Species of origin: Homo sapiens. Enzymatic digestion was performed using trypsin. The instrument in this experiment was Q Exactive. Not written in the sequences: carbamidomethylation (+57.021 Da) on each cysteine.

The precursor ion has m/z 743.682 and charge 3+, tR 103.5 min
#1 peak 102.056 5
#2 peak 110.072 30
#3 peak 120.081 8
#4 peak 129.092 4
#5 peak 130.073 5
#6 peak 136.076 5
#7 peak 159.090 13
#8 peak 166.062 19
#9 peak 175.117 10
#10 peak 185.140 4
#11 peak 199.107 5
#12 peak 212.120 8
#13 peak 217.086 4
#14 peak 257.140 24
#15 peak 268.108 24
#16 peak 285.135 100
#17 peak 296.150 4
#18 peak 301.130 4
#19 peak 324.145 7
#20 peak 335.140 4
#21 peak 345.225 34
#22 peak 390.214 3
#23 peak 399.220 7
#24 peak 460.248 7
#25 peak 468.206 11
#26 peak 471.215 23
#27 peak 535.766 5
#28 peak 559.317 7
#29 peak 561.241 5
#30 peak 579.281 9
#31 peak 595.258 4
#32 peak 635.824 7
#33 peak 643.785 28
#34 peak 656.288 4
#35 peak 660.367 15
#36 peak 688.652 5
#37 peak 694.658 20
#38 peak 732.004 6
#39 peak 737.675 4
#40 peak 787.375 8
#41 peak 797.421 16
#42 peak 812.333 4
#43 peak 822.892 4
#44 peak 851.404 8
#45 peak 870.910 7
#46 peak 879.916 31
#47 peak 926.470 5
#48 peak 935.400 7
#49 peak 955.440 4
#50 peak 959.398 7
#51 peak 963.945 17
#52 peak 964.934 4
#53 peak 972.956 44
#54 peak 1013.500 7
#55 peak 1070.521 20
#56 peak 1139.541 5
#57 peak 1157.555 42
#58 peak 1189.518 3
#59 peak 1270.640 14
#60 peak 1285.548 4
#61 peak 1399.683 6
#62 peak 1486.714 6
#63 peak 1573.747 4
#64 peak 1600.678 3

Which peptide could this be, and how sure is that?
  FHWGGASSEISGSEHTVDGIR: 99%

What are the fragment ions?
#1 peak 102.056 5 Imm-E
#2 peak 110.072 30 Imm-H
#3 peak 120.081 8 Imm-F
#4 peak 129.092 4 ?
#5 peak 130.073 5 ?
#6 peak 136.076 5 ?
#7 peak 159.090 13 Imm-W
#8 peak 166.062 19 ?
#9 peak 175.117 10 y1
#10 peak 185.140 4 ?
#11 peak 199.107 5 ?
#12 peak 212.120 8 ?
#13 peak 217.086 4 ?
#14 peak 257.140 24 a2
#15 peak 268.108 24 ?
#16 peak 285.135 100 b2
#17 peak 296.150 4 internal HW-CO
#18 peak 301.130 4 internal WGG
#19 peak 324.145 7 internal HW
#20 peak 335.140 4 ?
#21 peak 345.225 34 y3
#22 peak 390.214 3 y7-H2O 2+
#23 peak 399.220 7 y7 2+
#24 peak 460.248 7 y4
#25 peak 468.206 11 ?
#26 peak 471.215 23 b3
#27 peak 535.766 5 y10 2+
#28 peak 559.317 7 y5
#29 peak 561.241 5 ?
#30 peak 579.281 9 y11 2+
#31 peak 595.258 4 ?
#32 peak 635.824 7 y12 2+
#33 peak 643.785 28 ?
#34 peak 656.288 4 b6
#35 peak 660.367 15 y6
#36 peak 688.652 5 ?
#37 peak 694.658 20 y20 3+
#38 peak 732.004 6 ?
#39 peak 737.675 4 prec-H2O 3+
#40 peak 787.375 8 y15 2+
#41 peak 797.421 16 y7
#42 peak 812.333 4 ?
#43 peak 822.892 4 y16 2+
#44 peak 851.404 8 y17 2+
#45 peak 870.910 7 y18-H2O 2+
#46 peak 879.916 31 y18 2+
#47 peak 926.470 5 y8
#48 peak 935.400 7 ?
#49 peak 955.440 4 ?
#50 peak 959.398 7 b9
#51 peak 963.945 17 y19-H2O 2+
#52 peak 964.934 4 ?
#53 peak 972.956 44 y19 2+
#54 peak 1013.500 7 y9
#55 peak 1070.521 20 y10
#56 peak 1139.541 5 y11-H2O
#57 peak 1157.555 42 y11
#58 peak 1189.518 3 ?
#59 peak 1270.640 14 y12
#60 peak 1285.548 4 b13-H2O
#61 peak 1399.683 6 y13
#62 peak 1486.714 6 y14
#63 peak 1573.747 4 y15
#64 peak 1600.678 3 ?